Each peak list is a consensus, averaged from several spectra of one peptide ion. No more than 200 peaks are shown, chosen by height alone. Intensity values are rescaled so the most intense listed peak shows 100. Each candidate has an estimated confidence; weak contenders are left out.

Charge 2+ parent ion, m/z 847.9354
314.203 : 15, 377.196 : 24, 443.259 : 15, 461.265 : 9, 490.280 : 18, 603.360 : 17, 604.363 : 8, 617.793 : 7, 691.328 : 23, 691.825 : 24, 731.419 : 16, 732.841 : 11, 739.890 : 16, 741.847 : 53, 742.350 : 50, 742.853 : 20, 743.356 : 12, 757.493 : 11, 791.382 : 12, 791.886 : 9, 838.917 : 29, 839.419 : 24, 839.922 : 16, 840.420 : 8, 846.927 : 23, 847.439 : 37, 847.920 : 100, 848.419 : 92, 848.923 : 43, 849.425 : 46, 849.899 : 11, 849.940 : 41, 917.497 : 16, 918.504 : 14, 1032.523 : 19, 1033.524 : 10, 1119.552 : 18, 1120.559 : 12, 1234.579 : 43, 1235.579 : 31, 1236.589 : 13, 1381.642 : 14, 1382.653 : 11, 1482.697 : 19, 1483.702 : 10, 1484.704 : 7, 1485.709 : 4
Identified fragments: 377.196 [y3 +TEK] | 490.280 [y4 +L] | 603.360 [y5 +L] | 731.419 [y6 +Q] | 917.497 [y7 +W] | 1032.523 [y8 +D] | 1119.552 [y9 +S] | 1234.579 [y10 +N(+0.98)] | 617.793 [y10++] | 1381.642 [y11 +F] | 691.328 [y11++] | 1482.697 [y12 +T] | 741.847 [y12++] | 791.382 [y13++ +V] | 314.203 [b3 +IVT] | 461.265 [b4 +F] | 732.841 [y12-H2O++] | 443.259 [b4-H2O] | 838.917 [parent-H2O++] | 847.920 [parent++] | 604.363 [y5 isotope] | 691.825 [y11++ isotope] | 742.350 [y12++ isotope] | 742.853 [y12++ 2nd isotope] | 743.356 [y12++ 3rd isotope] | 791.886 [y13++ isotope] | 839.419 [parent-H2O++ isotope] | 839.922 [parent-H2O++ 2nd isotope] | 840.420 [parent-H2O++ 3rd isotope] | 848.419 [parent++ isotope] | 848.923 [parent++ 2nd isotope] | 849.425 [parent++ 3rd isotope] | 918.504 [y7 isotope] | 1033.524 [y8 isotope] | 1120.559 [y9 isotope] | 1235.579 [y10 isotope] | 1236.589 [y10 2nd isotope] | 1382.653 [y11 isotope] | 1483.702 [y12 isotope] | 1484.704 [y12 2nd isotope] | 1485.709 [y12 3rd isotope]
Shortlist:
* IVTFN(+0.98)SDWQLLTEK, 0.99
Modifications: deamidation on N5
Elemental formula: C78H119N17O25
Calculated monoisotopic mass: 1693.8563 Da
Matched intensity: 87%
Backbone bonds with an ion: 11 of 13

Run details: Species of origin: Zea mays. For these spectra the fragmentation method was CID.